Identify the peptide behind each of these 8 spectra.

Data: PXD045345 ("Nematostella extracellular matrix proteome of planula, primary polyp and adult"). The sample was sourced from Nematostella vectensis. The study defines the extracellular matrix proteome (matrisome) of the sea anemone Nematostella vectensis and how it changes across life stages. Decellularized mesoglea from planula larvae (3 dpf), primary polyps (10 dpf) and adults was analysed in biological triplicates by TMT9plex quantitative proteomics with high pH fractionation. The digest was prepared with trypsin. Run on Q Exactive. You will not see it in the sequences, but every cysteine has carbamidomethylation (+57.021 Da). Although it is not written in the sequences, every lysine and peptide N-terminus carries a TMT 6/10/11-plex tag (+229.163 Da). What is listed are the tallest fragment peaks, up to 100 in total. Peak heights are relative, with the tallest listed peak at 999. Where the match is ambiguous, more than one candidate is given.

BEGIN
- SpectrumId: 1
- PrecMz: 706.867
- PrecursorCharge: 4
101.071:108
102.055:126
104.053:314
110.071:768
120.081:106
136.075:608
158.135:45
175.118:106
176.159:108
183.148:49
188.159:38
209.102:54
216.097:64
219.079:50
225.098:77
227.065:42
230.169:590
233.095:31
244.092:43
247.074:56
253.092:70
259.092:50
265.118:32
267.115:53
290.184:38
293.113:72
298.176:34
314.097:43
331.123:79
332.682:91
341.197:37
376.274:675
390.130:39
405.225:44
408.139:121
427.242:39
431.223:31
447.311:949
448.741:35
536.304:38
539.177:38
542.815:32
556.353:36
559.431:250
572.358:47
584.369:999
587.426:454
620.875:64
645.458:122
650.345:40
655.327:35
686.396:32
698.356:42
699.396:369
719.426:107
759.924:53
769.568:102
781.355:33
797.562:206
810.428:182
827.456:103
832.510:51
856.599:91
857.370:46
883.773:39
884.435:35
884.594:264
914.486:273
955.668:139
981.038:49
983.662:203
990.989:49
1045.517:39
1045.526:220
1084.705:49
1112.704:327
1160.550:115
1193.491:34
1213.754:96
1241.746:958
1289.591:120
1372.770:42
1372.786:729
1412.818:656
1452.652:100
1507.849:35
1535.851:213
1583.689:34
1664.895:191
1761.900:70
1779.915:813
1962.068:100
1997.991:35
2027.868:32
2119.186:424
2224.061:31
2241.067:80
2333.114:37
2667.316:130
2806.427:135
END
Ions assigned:
m/z 376.274: y1 +K
m/z 447.311: y2 +A
m/z 584.369: y3 +H
m/z 699.396: y4 +D
m/z 827.456: y5 +Q
m/z 914.486: y6 +S
m/z 1045.526: y7 +M
m/z 1160.550: y8 +D
m/z 1289.591: y9 +E
m/z 1452.652: y10 +Y
m/z 1583.689: y11 +M
m/z 2027.868: y15
m/z 587.426: b1 +K
m/z 797.562: b3 +PL
m/z 884.594: b4 +S
m/z 983.662: b5 +V
m/z 1112.704: b6 +E
m/z 1241.746: b7 +E
m/z 1372.786: b8 +M
m/z 1535.851: b9 +Y
m/z 1664.895: b10 +E
m/z 1779.915: b11 +D
m/z 1997.991: b13 +MS
m/z 2241.067: b15 +QD
m/z 341.197: y4-H2O 2+
m/z 810.428: y5-NH3
m/z 405.225: y5-H2O 2+
m/z 448.741: y6-H2O 2+
m/z 1761.900: b11-H2O
m/z 990.989: b13-NH3 2+
m/z 2224.061: b15-NH3
m/z 559.431: a1
m/z 769.568: a3
m/z 856.599: a4
m/z 955.668: a5
m/z 1084.705: a6
m/z 1213.754: a7
m/z 1507.849: a9
m/z 209.102: internal-HA
m/z 216.097: internal-SQ
m/z 219.079: internal-MS
m/z 225.098: internal-DH-CO
m/z 244.092: internal-QD
m/z 247.074: internal-DM
m/z 253.092: internal-DH
m/z 259.092: internal-EE
m/z 265.118: internal-YE-CO
m/z 293.113: internal-YE
m/z 298.176: internal-PLS
m/z 331.123: internal-SQD
m/z 390.130: internal-EEM
m/z 408.139: internal-YED
m/z 539.177: internal-MYED
m/z 655.327: internal-PLSVEE
m/z 101.071: imm. Q
m/z 102.055: imm. E
m/z 104.053: imm. M
m/z 110.071: imm. H
m/z 136.075: imm. Y
m/z 230.169: whole tag
Hits:
  KPLSVEEMYEDMSQDHAK | high, 99%
Modified residues: only the fixed ones | Monoisotopic mass: 2823.4392 Da | Matched intensity: 80% | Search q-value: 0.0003 | Precursor neutral mass: 2823.439 Da

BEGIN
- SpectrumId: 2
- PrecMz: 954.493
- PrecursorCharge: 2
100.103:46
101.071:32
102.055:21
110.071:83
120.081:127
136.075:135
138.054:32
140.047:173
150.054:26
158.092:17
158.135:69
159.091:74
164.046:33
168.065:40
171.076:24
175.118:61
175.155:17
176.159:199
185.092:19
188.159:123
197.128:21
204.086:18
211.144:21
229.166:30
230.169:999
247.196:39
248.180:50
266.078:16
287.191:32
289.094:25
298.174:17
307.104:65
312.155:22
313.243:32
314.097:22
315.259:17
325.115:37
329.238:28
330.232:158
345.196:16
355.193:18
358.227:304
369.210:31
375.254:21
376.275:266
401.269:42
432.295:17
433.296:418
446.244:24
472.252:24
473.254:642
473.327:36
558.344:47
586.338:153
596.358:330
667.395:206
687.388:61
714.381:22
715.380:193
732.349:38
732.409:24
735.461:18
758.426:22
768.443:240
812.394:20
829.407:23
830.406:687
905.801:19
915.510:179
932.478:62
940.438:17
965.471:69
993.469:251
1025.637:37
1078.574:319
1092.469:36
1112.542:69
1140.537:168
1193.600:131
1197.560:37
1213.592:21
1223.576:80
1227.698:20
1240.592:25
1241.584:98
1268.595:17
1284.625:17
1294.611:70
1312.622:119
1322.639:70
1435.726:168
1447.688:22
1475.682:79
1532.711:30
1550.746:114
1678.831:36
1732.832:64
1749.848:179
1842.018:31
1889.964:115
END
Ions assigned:
m/z 376.275: y1 +K
m/z 433.296: y2 +G
m/z 596.358: y3 +Y
m/z 667.395: y4 +A
m/z 768.443: y5 +T
m/z 915.510: y6 +F
m/z 1078.574: y7 +Y
m/z 1193.600: y8 +D
m/z 1322.639: y9 +E
m/z 1435.726: y10 +L
m/z 1550.746: y11 +D
m/z 358.227: b1 +Q
m/z 473.254: b2 +D
m/z 586.338: b3 +L
m/z 715.380: b4 +E
m/z 830.406: b5 +D
m/z 993.469: b6 +Y
m/z 1140.537: b7 +F
m/z 1241.584: b8 +T
m/z 1312.622: b9 +A
m/z 1475.682: b10 +Y
m/z 1532.711: b11 +G
m/z 812.394: b5-H2O
m/z 1223.576: b8-H2O
m/z 1294.611: b9-H2O
m/z 330.232: a1
m/z 558.344: a3
m/z 687.388: a4
m/z 965.471: a6
m/z 1112.542: a7
m/z 1213.592: a8
m/z 1284.625: a9
m/z 1447.688: a10
m/z 101.071: imm. Q
m/z 102.055: imm. E
m/z 120.081: imm. F
m/z 136.075: imm. Y
m/z 230.169: whole tag
Hits:
  QDLEDYFTAYGK | high, 99%
Modified residues: only the fixed ones | Monoisotopic mass: 1906.9718 Da | Matched intensity: 73% | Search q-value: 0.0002 | Precursor neutral mass: 1906.971 Da

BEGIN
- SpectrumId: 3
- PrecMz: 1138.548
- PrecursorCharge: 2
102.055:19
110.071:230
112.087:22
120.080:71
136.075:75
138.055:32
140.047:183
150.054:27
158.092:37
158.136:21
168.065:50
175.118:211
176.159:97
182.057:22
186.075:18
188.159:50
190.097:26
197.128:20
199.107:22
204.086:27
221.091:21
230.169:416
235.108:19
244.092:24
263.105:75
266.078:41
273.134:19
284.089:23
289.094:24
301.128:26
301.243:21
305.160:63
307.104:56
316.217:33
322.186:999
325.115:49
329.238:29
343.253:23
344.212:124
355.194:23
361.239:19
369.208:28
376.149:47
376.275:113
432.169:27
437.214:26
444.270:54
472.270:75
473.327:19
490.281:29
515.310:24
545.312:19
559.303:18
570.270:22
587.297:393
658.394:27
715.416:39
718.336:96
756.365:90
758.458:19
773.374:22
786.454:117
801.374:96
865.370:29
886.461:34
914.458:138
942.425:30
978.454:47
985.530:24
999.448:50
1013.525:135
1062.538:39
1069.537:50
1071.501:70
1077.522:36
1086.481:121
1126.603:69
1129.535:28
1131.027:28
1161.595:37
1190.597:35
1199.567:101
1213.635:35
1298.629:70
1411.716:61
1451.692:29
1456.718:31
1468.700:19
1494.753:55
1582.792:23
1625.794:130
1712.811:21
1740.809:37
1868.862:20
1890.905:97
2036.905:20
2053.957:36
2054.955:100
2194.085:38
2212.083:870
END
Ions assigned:
m/z 175.118: y1 +R
m/z 322.186: y2 +F
m/z 437.214: y3 +D
m/z 756.365: y6 +GYV
m/z 942.425: y8 +GE
m/z 999.448: y9 +G
m/z 1086.481: y10 +S
m/z 1199.567: y11 +L
m/z 1298.629: y12 +V
m/z 1411.716: y13 +L
m/z 344.212: b1 +N
m/z 472.270: b2 +Q
m/z 587.297: b3 +D
m/z 718.336: b4 +M
m/z 865.370: b5 +M(+15.99)
m/z 978.454: b6 +L
m/z 1077.522: b7 +V
m/z 1190.597: b8 +L
m/z 1740.809: b14
m/z 158.092: y1-NH3
m/z 305.160: y2-NH3
m/z 1494.753: y14-CH4SO
m/z 1625.794: y15-CH4SO
m/z 570.270: b3-NH3
m/z 801.374: b5-CH4SO
m/z 914.458: b6-CH4SO
m/z 1013.525: b7-CH4SO
m/z 1126.603: b8-CH4SO
m/z 1213.635: b9-CH4SO
m/z 1456.718: b12-CH4SO
m/z 1890.905: b16-CH4SO
m/z 316.217: a1
m/z 444.270: a2
m/z 559.303: a3
m/z 1712.811: a14
m/z 1129.535: prec-H2O 2+
m/z 244.092: internal-GGE
m/z 102.055: imm. E
m/z 112.087: imm. R-NH3
m/z 120.080: imm. F
m/z 136.075: imm. Y
m/z 230.169: whole tag
Hits:
  NQDMM(+15.99)LVLSGGEGYVDFR | high, 98%
Modified residues: oxidation on M5 | Monoisotopic mass: 2275.0816 Da | Matched intensity: 57% | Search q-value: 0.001 | Precursor neutral mass: 2275.081 Da

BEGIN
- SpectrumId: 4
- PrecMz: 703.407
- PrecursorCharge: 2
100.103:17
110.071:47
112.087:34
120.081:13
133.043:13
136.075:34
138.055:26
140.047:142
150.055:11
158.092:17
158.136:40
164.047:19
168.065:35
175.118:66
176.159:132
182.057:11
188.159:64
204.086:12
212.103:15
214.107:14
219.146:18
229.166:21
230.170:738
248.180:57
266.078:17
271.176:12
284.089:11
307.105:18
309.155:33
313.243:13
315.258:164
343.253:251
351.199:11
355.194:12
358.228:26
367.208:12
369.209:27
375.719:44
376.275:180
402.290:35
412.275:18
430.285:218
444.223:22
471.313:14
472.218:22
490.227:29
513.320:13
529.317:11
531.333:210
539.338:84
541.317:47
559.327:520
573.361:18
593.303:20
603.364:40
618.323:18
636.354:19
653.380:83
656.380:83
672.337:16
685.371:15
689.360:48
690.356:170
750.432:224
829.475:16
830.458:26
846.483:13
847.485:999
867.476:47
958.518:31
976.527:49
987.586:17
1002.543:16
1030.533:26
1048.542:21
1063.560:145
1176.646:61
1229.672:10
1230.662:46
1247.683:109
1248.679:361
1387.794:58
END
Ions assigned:
m/z 376.275: y1 +K
m/z 539.338: y2 +Y
m/z 653.380: y3 +N
m/z 750.432: y4 +P
m/z 375.719: y4 2+
m/z 847.485: y5 +P
m/z 976.527: y6 +E
m/z 1063.560: y7 +S
m/z 343.253: b1 +L
m/z 430.285: b2 +S
m/z 559.327: b3 +E
m/z 656.380: b4 +P
m/z 867.476: b6 +PN
m/z 1030.533: b7 +Y
m/z 636.354: y3-NH3
m/z 367.208: y4-NH3 2+
m/z 830.458: y5-NH3
m/z 958.518: y6-H2O
m/z 412.275: b2-H2O
m/z 541.317: b3-H2O
m/z 315.258: a1
m/z 402.290: a2
m/z 531.333: a3
m/z 1002.543: a7
m/z 212.103: internal-PN
m/z 309.155: internal-PPN
m/z 472.218: internal-PPNY
m/z 136.075: imm. Y
m/z 230.170: whole tag
Hits:
  LSEPPNYK | high, 99%
Modified residues: only the fixed ones | Monoisotopic mass: 1404.8019 Da | Matched intensity: 68% | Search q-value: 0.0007 | Precursor neutral mass: 1404.799 Da

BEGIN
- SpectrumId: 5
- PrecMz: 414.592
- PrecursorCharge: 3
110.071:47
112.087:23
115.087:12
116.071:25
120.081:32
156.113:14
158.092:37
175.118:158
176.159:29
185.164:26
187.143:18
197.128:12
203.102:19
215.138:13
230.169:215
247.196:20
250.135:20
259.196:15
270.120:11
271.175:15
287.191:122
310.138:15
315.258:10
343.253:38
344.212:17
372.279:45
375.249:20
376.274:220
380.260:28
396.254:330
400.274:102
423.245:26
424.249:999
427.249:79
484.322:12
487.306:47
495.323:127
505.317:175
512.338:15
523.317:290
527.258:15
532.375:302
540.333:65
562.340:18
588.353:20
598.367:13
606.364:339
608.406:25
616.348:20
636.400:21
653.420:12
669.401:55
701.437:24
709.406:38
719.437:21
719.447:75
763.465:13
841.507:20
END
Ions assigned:
m/z 376.274: y1 +K
m/z 505.317: y2 +E
m/z 606.364: y3 +T
m/z 719.447: y4 +L
m/z 287.191: b1 +G
m/z 424.249: b2 +H
m/z 523.317: b3 +V
m/z 636.400: b4 +L
m/z 487.306: y2-H2O
m/z 588.353: y3-H2O
m/z 701.437: y4-H2O
m/z 719.437: b5-H2O
m/z 259.196: a1
m/z 396.254: a2
m/z 495.323: a3
m/z 608.406: a4
m/z 187.143: internal-LT-CO
m/z 197.128: internal-LT-H2O
m/z 215.138: internal-LT
m/z 110.071: imm. H
m/z 230.169: whole tag
Hits:
  GHVLTEK | high, 99%
Modified residues: only the fixed ones | Monoisotopic mass: 1240.7545 Da | Matched intensity: 69% | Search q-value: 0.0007 | Precursor neutral mass: 1240.754 Da

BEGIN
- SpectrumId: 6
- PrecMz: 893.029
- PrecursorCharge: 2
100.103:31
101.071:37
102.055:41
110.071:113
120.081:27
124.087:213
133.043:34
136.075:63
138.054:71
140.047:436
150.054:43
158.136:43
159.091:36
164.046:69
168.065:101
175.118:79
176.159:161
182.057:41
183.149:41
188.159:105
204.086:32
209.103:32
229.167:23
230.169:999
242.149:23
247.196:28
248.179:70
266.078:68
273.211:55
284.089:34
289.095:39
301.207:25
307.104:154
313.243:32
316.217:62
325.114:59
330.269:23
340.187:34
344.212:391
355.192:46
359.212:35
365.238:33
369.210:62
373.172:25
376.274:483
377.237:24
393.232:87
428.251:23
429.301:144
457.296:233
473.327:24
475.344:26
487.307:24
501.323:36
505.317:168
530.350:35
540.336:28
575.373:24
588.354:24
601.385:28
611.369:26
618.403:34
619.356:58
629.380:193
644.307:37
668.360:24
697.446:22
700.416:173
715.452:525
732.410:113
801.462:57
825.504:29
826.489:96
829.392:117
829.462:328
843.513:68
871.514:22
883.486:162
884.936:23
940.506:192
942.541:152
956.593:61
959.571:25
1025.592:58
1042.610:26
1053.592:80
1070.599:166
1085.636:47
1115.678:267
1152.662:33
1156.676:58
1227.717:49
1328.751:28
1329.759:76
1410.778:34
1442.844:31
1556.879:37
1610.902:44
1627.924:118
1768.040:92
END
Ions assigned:
m/z 376.274: y1 +K
m/z 505.317: y2 +E
m/z 618.403: y3 +L
m/z 715.452: y4 +P
m/z 843.513: y5 +Q
m/z 956.593: y6 +I
m/z 1085.636: y7 +E
m/z 1156.676: y8 +A
m/z 1227.717: y9 +A
m/z 1328.751: y10 +T
m/z 344.212: b1 +N
m/z 457.296: b2 +L
m/z 629.380: b4 +TA
m/z 700.416: b5 +A
m/z 829.462: b6 +E
m/z 942.541: b7 +I
m/z 1070.599: b8 +Q
m/z 487.307: y2-H2O
m/z 697.446: y4-H2O
m/z 825.504: y5-H2O
m/z 826.489: y5-NH3
m/z 540.336: b3-H2O
m/z 611.369: b4-H2O
m/z 316.217: a1
m/z 429.301: a2
m/z 530.350: a3
m/z 601.385: a4
m/z 801.462: a6
m/z 1042.610: a8
m/z 340.187: internal-PLE
m/z 373.172: internal-TAAE
m/z 101.071: imm. Q
m/z 102.055: imm. E
m/z 230.169: whole tag
Hits:
  NLTAAEIQPLEK | high, 99%
Modified residues: only the fixed ones | Monoisotopic mass: 1784.0449 Da | Matched intensity: 52% | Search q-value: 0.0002 | Precursor neutral mass: 1784.043 Da

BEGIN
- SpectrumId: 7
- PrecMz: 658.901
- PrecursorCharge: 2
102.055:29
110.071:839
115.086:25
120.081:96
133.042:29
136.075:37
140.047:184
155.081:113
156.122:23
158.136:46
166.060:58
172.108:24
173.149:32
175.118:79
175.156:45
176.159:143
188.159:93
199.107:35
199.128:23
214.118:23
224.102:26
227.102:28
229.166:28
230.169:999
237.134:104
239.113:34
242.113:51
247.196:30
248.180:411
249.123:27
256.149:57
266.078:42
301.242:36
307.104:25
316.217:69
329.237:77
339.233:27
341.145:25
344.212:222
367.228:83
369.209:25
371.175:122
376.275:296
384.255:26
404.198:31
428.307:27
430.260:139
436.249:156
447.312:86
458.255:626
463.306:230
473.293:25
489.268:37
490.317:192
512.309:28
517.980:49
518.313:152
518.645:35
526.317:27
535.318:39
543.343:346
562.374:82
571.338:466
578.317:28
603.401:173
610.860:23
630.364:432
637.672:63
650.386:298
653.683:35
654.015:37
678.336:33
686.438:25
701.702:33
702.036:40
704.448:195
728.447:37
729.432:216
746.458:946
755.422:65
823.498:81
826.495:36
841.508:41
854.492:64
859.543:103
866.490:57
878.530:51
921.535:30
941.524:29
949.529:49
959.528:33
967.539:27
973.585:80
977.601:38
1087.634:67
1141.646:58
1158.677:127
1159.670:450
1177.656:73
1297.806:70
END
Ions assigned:
m/z 376.275: y1 +K
m/z 463.306: y2 +S
m/z 562.374: y3 +V
m/z 746.458: y5 +PS
m/z 859.543: y6 +L
m/z 973.585: y7 +N
m/z 344.212: b1 +N
m/z 458.255: b2 +N
m/z 571.338: b3 +L
m/z 755.422: b5 +PS
m/z 854.492: b6 +V
m/z 941.524: b7 +S
m/z 728.447: y5-H2O
m/z 729.432: y5-NH3
m/z 316.217: a1
m/z 430.260: a2
m/z 543.343: a3
m/z 826.495: a6
m/z 650.386: prec-NH3 2+
m/z 230.169: whole tag
Hits:
  NNLPSVSK | high, 98%
Modified residues: only the fixed ones | Monoisotopic mass: 1315.7865 Da | Matched intensity: 45% | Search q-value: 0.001 | Precursor neutral mass: 1315.787 Da

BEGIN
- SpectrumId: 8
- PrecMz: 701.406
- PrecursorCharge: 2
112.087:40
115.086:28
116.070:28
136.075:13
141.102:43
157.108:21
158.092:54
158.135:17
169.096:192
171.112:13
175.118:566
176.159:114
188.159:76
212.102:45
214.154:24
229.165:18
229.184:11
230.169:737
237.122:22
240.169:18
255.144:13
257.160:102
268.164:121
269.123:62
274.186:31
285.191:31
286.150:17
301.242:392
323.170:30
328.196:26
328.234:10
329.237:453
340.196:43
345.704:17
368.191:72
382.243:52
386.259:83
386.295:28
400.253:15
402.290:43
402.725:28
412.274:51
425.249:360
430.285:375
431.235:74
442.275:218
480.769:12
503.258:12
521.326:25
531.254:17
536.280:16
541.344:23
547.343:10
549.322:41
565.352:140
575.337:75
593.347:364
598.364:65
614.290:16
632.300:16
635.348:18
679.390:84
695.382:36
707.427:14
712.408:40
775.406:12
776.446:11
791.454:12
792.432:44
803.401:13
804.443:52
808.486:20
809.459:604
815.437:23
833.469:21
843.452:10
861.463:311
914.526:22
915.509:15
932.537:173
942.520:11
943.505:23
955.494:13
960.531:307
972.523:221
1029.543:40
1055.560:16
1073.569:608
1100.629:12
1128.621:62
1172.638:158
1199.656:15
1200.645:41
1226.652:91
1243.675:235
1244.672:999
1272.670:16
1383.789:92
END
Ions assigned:
m/z 175.118: y1 +R
m/z 274.186: y2 +V
m/z 442.275: y4 +PA
m/z 541.344: y5 +V
m/z 598.364: y6 +G
m/z 712.408: y7 +N
m/z 809.459: y8 +P
m/z 972.523: y9 +Y
m/z 1073.569: y10 +T
m/z 329.237: b1 +V
m/z 430.285: b2 +T
m/z 593.347: b3 +Y
m/z 804.443: b5 +PN
m/z 861.463: b6 +G
m/z 960.531: b7 +V
m/z 1128.621: b9 +PA
m/z 157.108: y1-H2O
m/z 158.092: y1-NH3
m/z 257.160: y2-NH3
m/z 328.196: y3-NH3
m/z 425.249: y4-NH3
m/z 695.382: y7-NH3
m/z 792.432: y8-NH3
m/z 955.494: y9-NH3
m/z 1055.560: y10-H2O
m/z 412.274: b2-H2O
m/z 575.337: b3-H2O
m/z 843.452: b6-H2O
m/z 942.520: b7-H2O
m/z 943.505: b7-NH3
m/z 301.242: a1
m/z 402.290: a2
m/z 565.352: a3
m/z 776.446: a5
m/z 833.469: a6
m/z 932.537: a7
m/z 1100.629: a9
m/z 141.102: internal-PA-CO
m/z 169.096: internal-PA
m/z 171.112: internal-AV
m/z 212.102: internal-PN
m/z 268.164: internal-VPA
m/z 269.123: internal-PNG
m/z 368.191: internal-PNGV
m/z 536.280: internal-PNGVPA
m/z 112.087: imm. R-NH3
m/z 136.075: imm. Y
m/z 230.169: whole tag
Hits:
  VTYPNGVPAVR | high, 99%
Modified residues: only the fixed ones | Monoisotopic mass: 1400.7979 Da | Matched intensity: 72% | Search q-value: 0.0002 | Precursor neutral mass: 1400.797 Da